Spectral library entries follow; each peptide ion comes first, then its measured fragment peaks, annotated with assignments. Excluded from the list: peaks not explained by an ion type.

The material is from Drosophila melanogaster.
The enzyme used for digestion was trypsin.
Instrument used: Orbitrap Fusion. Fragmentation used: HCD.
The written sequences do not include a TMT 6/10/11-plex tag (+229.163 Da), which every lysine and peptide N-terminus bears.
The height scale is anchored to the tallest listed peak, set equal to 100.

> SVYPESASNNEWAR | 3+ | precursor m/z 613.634
* 136.076, 12 "immonium Y"
* 159.092, 4 "immonium W"
* 175.119, 11 "y1"
* 199.108, 6 "PE-CO internal"
* 202.082, 2 "SN internal"
* 227.102, 10 "PE internal"
* 229.129, 2 "y2-NH3"
* 230.170, 6 "cleaved tag"
* 246.156, 7 "y2"
* 289.207, 2 "a1"
* 296.124, 12 "PES-H2O internal"
* 314.134, 4 "PES internal"
* 317.202, 15 "b1"
* 388.275, 12 "a2"
* 398.260, 3 "b2-H2O"
* 415.208, 3 "y3-NH3"
* 416.270, 50 "b2"
* 432.235, 13 "y3"
* 445.167, 2 "SNNE internal"
* 543.267, 2 "y4-H2O"
* 551.339, 16 "a3"
* 561.278, 7 "y4"
* 579.333, 100 "b3"
* 658.293, 3 "y5-NH3"
* 675.320, 11 "y5"
* 772.337, 4 "y6-NH3"
* 777.434, 5 "a5"
* 789.363, 11 "y6"
* 805.429, 15 "b5"
* 859.368, 5 "y7-NH3"
* 874.451, 9 "b6-H2O"
* 876.396, 25 "y7"
* 892.461, 5 "b6"
* 947.433, 9 "y8"
* 1016.454, 3 "y9-H2O"
* 1017.440, 4 "y9-NH3"
* 1034.464, 17 "y9"
* 1145.496, 3 "y10-H2O"
* 1163.507, 4 "y10"
Confidence: almost certain

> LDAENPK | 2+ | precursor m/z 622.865
* 230.170, 100 "cleaved tag"
* 315.259, 21 "a1"
* 343.254, 21 "b1"
* 376.275, 28 "y1"
* 458.281, 50 "b2"
* 473.328, 72 "y2"
* 529.318, 13 "b3"
* 587.371, 17 "y3"
* 613.860, 6 "p-H2O^2+"
* 614.353, 6 "p-NH3^2+"
* 630.365, 9 "a4"
* 658.360, 32 "b4"
* 716.413, 7 "y4"
* 744.408, 11 "a5"
* 772.403, 43 "b5"
* 787.451, 26 "y5"
* 902.477, 18 "y6"
Confidence: almost certain

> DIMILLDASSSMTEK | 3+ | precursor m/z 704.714
* 213.086, 5 "TE-H2O internal"
* 227.175, 5 "IL internal"
* 229.118, 8 "LD internal"
* 230.170, 20 "cleaved tag"
* 231.097, 7 "TE internal"
* 342.201, 14 "LLD internal"
* 345.196, 6 "b1"
* 376.275, 38 "y1"
* 458.280, 11 "b2"
* 505.317, 27 "y2"
* 589.320, 53 "b3"
* 606.365, 49 "y3"
* 674.409, 7 "a4"
* 702.404, 100 "b4"
* 737.405, 20 "y4"
* 815.488, 67 "b5"
* 824.437, 17 "y5"
* 911.469, 12 "y6"
* 928.572, 10 "b6"
* 998.501, 11 "y7"
* 1043.598, 19 "b7"
Confidence: almost certain

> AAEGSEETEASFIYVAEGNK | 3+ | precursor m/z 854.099
* 120.081, 51 "immonium F"
* 136.076, 14 "immonium Y"
* 213.087, 17 "ET-H2O internal"
* 230.170, 64 "cleaved tag"
* 231.097, 16 "ET internal"
* 372.244, 11 "b2"
* 376.275, 33 "y1"
* 490.318, 27 "y2"
* 501.286, 21 "b3"
* 547.339, 100 "y3"
* 558.307, 18 "b4"
* 627.329, 9 "b5-H2O"
* 645.340, 33 "b5"
* 658.371, 9 "y4-H2O"
* 676.382, 66 "y4"
* 747.419, 96 "y5"
* 774.382, 64 "b6"
* 846.487, 39 "y6"
* 903.425, 76 "b7"
* 986.462, 23 "b8-H2O"
* 1004.472, 35 "b8"
* 1009.550, 43 "y7"
* 1122.634, 10 "y8"
* 1133.515, 25 "b9"
* 1204.551, 16 "b10"
* 1273.573, 51 "b11-H2O"
* 1291.583, 17 "b11"
Confidence: almost certain